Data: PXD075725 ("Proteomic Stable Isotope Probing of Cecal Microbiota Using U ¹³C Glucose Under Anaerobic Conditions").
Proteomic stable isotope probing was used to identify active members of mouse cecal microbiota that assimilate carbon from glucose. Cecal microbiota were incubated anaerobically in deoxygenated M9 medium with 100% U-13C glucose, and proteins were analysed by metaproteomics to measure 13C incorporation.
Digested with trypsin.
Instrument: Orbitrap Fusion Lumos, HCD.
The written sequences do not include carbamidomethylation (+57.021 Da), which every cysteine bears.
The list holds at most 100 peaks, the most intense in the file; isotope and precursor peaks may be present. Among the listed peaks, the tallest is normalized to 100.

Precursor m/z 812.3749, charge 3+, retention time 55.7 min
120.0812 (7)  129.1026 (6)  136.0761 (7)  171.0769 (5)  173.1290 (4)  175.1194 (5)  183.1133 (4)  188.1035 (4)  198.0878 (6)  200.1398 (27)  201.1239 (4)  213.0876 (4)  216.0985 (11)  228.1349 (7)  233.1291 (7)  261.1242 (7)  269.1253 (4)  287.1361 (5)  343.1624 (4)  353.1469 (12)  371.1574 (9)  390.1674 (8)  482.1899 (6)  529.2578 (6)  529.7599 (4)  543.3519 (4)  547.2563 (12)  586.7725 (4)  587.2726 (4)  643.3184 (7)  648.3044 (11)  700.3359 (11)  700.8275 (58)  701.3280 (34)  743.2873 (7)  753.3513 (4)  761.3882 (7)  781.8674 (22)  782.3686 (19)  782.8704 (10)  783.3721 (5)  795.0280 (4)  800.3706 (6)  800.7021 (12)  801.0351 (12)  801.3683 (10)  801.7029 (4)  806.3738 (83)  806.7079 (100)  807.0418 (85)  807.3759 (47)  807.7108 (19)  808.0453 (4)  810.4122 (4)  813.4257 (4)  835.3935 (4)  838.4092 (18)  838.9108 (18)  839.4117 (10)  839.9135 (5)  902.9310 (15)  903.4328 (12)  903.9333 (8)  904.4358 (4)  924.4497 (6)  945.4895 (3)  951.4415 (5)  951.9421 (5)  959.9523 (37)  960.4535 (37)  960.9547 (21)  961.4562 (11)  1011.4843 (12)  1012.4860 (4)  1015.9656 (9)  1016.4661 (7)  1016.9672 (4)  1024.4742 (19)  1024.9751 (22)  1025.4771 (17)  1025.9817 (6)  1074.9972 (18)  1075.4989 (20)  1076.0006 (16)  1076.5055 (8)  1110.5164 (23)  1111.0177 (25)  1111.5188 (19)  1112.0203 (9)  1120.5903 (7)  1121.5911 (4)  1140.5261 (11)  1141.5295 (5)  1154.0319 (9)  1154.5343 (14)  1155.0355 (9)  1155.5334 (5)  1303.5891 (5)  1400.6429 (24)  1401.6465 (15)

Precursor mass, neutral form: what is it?
Applying (m/z − 1.00728) × 3 yields 2434.103 Da.

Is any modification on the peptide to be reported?
No, none to report.

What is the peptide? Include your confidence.
QSATENELYNIDREEFASYR
How sure: very strong

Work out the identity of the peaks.
immonium F: 120.0812
immonium Y: 136.0761
y1: 175.1194
a2: 188.1035
b2-H2O: 198.0878
int NI-CO: 200.1398
b2: 216.0985
int NI: 228.1349
b3-H2O: 269.1253
b3: 287.1361
int NID: 343.1624
b4-NH3: 371.1574
y8++: 529.2578
y8++ M+1: 529.7599
y9++: 586.7725
y9++ M+1: 587.2726
y5: 643.3184
y11++: 700.3359
b7-NH3: 743.2873
y12++: 781.8674
y12++ M+1: 782.3686
y12++ M+2: 782.8704
y12++ M+3: 783.3721
parent-H2O+++: 806.3738
parent-H2O+++ M+1: 806.7079
parent-H2O+++ M+2: 807.0418
parent-H2O+++ M+3: 807.3759
y13++: 838.4092
y13++ M+1: 838.9108
y13++ M+2: 839.4117
y13++ M+3: 839.9135
y14++: 902.9310
y14++ M+1: 903.4328
y14++ M+2: 903.9333
y14++ M+3: 904.4358
y15-NH3++: 951.4415
y15-NH3++ M+1: 951.9421
y15++: 959.9523
y15++ M+1: 960.4535
y15++ M+2: 960.9547
y15++ M+3: 961.4562
y16-NH3++: 1015.9656
y16-NH3++ M+1: 1016.4661
y16-NH3++ M+2: 1016.9672
y16++: 1024.4742
y16++ M+1: 1024.9751
y16++ M+2: 1025.4771
y16++ M+3: 1025.9817
y17++: 1074.9972
y17++ M+1: 1075.4989
y17++ M+2: 1076.0006
y17++ M+3: 1076.5055
y18++: 1110.5164
y18++ M+1: 1111.0177
y18++ M+2: 1111.5188
y18++ M+3: 1112.0203
y19++: 1154.0319
y19++ M+1: 1154.5343
y19++ M+2: 1155.0355
y19++ M+3: 1155.5334

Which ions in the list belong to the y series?
y1, y5, y8, y9, y11, y12, y13, y14, y15, y16, y17, y18 and y19.

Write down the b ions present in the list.
b2 and b3.

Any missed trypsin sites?
It contains 1, located after R13.